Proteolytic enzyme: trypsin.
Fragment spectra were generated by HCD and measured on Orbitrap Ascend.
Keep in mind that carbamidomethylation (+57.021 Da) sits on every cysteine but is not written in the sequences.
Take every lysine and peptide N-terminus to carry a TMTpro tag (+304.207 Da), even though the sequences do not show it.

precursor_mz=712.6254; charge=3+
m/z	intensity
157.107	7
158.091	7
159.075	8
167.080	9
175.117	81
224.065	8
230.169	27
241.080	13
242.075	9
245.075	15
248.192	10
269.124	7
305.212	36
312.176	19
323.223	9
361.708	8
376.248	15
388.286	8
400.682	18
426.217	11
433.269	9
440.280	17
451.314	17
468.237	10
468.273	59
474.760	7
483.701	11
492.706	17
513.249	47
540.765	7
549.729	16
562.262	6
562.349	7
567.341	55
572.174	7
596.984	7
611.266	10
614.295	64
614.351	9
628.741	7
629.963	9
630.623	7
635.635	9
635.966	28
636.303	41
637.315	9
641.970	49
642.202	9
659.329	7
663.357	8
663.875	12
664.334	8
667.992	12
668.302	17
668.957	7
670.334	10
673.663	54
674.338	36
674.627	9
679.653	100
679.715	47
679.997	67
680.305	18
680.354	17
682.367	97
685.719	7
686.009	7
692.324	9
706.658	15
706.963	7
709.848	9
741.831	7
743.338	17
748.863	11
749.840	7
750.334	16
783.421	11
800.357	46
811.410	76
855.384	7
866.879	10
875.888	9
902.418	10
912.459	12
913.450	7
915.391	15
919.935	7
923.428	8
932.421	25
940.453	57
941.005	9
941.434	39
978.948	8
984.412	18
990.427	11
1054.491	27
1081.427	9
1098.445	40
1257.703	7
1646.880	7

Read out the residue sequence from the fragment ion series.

The neutral mass of the precursor (m/z 712.6254, 3+) is 2134.854 Da.

From a start of water plus a proton (19.018), the y ions read from the C-terminal end:
y1 175.117: +156.099 = R
y2 312.176: +137.059 = H
y3 426.217: +114.041 = N
y4 513.249: +87.032 = S
y5 614.295: +101.046 = T
y6 743.338: +129.043 = E
y7 800.357: +57.019 = G
y8 915.391: +115.034 = D
From the last y ion to the intact peptide (MH+): 1220.47 = a gap that this step does not resolve

Starting from a proton (1.007), the b series reads from the N-terminus:
b1 468.273: +467.266 = Y with the terminal +304.21
b2 567.341: +99.068 = V
b3 682.367: +115.026 = D
b4 811.410: +129.043 = E
b5 940.453: +129.043 = E
b6 1054.491: +114.038 = N

From b 1054.491, y 915.391 and the neutral mass: 166.99 = S(+79.97)

Answer: the peptide is YVDEENS(ph)DGETSNHR, with calculated mass 2134.877 Da.

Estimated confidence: almost certain
Marked peaks: [(682.367, "b3"), (175.117, "y1"), (811.410, "b4"), (614.295, "y5"), (468.273, "b1"), (940.453, "b5"), (567.341, "b2"), (513.249, "y4"), (800.357, "y7"), (1098.445, "y10-H3PO4"), (305.212, "tag ion"), (1054.491, "b6"), (312.176, "y2"), (984.412, "y9-H3PO4"), (400.682, "y7++"), (440.280, "a1"), (743.338, "y6"), (492.706, "y9-H3PO4++"), (549.729, "y10-H3PO4++"), (245.075, "internal DE"), (915.391, "y8"), (912.459, "a5"), (426.217, "y3"), (158.091, "y1-NH3"), (157.107, "y1-H2O")]